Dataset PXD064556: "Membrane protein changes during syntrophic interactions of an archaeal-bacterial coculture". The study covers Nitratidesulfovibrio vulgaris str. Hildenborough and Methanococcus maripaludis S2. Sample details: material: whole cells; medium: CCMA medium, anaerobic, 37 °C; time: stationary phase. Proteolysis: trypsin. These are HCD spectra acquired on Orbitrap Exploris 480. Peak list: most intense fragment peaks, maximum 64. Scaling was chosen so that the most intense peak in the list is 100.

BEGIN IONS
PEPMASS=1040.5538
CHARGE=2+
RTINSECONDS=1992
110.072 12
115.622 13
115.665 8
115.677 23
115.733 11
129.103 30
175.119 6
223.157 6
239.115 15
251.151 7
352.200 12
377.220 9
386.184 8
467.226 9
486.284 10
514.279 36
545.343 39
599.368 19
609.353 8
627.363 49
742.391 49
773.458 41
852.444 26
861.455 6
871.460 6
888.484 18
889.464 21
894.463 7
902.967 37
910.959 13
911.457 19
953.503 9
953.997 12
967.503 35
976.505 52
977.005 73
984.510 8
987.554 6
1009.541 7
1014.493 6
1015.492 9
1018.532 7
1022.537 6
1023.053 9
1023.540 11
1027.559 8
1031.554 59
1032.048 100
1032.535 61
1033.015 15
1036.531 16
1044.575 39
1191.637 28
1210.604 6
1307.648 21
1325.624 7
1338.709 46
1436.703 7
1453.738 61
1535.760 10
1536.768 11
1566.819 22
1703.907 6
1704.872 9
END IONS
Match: KFTHIDFFGVDLDREIK (prob. 99%)
Formula: C97H146N24O27
Theoretical neutral mass: 2079.0789 Da
From protein: Large ribosomal subunit protein bL25 (rplY, Q72BR0)
Observed mass: 2079.093 Da
Peak annotations:
545.343	y4+
773.458	y6+
888.484	y7+
987.554	y8+
1044.575	y9+
1191.637	y10+
1338.709	y11+
1453.738	y12+
1566.819	y13+
852.444	y14++
902.967	y15++
976.505	y16++
377.220	b3+
514.279	b4+
627.363	b5+
742.391	b6+
889.464	b7+
1036.531	b8+
1307.648	b11+
1535.760	b13+
910.959	b15++
967.503	b16++
129.103	y1-H2O+
1027.559	y9-NH3+
1436.703	y12-NH3+
894.463	y15-NH3++
609.353	b5-H2O+
871.460	b7-H2O+
1018.532	b8-H2O+
486.284	a4+
599.368	a5+
1031.554	prec-H2O++
1032.048	prec-NH3++
223.157	int HI-CO
239.115	int TH
251.151	int HI
352.200	int THI
386.184	int FTH
467.226	int THID
110.072	imm(H)
911.457	b15++ iso1
977.005	y16++ iso1
1536.768	b13+ iso1